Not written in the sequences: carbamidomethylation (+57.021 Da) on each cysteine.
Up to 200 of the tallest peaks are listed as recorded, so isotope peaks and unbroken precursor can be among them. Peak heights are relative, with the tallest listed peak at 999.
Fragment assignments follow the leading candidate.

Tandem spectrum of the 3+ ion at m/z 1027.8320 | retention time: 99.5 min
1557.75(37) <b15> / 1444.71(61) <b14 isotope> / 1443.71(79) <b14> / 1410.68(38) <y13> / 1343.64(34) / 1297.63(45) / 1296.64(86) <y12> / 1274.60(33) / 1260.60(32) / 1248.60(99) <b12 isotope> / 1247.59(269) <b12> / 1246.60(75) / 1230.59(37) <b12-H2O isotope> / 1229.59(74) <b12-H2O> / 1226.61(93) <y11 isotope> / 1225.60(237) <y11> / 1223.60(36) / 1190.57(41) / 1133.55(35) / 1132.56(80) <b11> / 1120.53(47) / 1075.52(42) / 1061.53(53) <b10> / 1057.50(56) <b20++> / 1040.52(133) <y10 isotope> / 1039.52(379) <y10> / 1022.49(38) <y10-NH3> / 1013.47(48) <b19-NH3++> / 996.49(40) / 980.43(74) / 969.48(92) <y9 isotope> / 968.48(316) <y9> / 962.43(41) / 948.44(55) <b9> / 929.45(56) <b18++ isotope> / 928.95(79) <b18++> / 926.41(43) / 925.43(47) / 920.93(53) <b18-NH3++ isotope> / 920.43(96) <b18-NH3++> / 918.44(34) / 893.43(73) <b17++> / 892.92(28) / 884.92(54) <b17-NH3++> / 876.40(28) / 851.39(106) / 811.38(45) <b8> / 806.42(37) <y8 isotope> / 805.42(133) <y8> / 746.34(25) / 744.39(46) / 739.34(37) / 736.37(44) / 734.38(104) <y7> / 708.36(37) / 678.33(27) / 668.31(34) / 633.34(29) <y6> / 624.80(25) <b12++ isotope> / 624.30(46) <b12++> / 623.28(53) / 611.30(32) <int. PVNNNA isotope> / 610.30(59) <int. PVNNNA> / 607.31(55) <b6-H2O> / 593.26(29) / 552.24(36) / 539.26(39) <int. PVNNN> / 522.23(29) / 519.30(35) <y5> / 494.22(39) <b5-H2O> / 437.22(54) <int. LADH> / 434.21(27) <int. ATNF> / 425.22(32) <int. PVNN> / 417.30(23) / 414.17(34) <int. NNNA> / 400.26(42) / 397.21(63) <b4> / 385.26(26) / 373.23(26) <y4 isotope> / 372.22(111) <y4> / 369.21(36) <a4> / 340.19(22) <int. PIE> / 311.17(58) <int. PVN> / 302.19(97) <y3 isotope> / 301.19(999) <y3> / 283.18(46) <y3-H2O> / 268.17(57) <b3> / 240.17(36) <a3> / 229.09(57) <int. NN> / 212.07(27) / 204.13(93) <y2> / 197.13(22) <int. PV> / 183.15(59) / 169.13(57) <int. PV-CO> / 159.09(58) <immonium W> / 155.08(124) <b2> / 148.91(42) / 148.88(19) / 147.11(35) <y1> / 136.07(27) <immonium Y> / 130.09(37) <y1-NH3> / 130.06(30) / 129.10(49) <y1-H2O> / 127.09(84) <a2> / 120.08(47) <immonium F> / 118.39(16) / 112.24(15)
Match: GPIEN(deam)LADHLADPVNNNAWAYATNFAPGK, 0.90
Modifications: deamidation on N5; Molecular formula: C138H201N37O44; Precursor error: +3.7 ppm; Explained intensity: 79%; Backbone bonds with an ion: 23 of 28; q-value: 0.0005; Measured neutral mass: 3080.474 Da

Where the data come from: The sample is from Lathyrus oleraceus. Experimental condition: material: chloroplast membrane fraction; extract: sucrose gradient membrane fraction, in-gel tryptic digest. Digestion enzyme: trypsin. Instrument for these spectra: Orbitrap Eclipse.